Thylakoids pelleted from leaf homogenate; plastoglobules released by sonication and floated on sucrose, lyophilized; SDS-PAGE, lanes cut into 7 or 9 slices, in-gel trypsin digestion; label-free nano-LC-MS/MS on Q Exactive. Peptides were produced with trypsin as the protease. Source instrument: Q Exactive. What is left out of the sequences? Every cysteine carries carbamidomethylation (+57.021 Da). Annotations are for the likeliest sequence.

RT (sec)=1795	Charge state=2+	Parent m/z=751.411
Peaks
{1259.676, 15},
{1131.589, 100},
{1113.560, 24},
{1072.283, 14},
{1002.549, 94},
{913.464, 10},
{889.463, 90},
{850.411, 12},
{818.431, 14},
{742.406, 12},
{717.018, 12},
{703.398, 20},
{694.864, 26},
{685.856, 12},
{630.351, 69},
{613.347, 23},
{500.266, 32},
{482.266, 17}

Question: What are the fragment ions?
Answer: y10 = 1131.589 | y9 = 1002.549 | y8 = 889.463 | y11++ = 630.351 | b4 = 500.266 | y12++ = 694.864 | y10-H2O = 1113.560 | b5 = 613.347 | y6 = 703.398 | b4-H2O = 482.266 | y11 = 1259.676 | y7 = 818.431 | parent-H2O++ = 742.406 | y12-H2O++ = 685.856

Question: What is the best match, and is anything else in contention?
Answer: LEKEIADVQEISK
Match probability: 0.99

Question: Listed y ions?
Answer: y6, y7, y8, y9, y10, y11 and y12.